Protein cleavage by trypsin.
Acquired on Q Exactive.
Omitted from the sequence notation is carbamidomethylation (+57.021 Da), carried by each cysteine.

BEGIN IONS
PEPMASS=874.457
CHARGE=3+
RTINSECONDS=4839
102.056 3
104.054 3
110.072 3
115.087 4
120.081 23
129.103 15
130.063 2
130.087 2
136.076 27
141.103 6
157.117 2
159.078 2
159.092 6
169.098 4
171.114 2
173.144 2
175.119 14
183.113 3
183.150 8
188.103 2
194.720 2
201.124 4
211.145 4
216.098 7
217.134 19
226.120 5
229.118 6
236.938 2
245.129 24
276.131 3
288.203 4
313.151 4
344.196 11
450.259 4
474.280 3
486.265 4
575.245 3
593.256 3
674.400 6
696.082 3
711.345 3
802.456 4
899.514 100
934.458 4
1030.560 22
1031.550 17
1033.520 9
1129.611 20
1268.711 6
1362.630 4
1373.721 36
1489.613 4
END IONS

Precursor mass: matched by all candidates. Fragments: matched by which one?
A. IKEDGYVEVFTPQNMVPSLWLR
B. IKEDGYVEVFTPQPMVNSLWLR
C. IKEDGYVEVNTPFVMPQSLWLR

It is C, IKEDGYVEVNTPFVMPQSLWLR.

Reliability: high
Fragment ions: 175.119 y1+, 288.203 y2+, 474.280 y3+, 674.400 y5+, 802.456 y6+, 899.514 y7+, 450.259 y7++, 1030.560 y8+, 1129.611 y9+, 1373.721 y11+, 486.265 b4+, 934.458 b8+, 1033.520 b9+, 183.113 internal SL-H2O, 188.103 internal NT-CO, 201.124 internal SL, 216.098 internal NT, 217.134 internal PF-CO, 226.120 internal PQ, 229.118 internal VE, 245.129 internal PF, 313.151 internal NTP, 344.196 internal PFV, 102.056 imm E, 104.054 imm M, 120.081 imm F, 136.076 imm Y, 159.092 imm W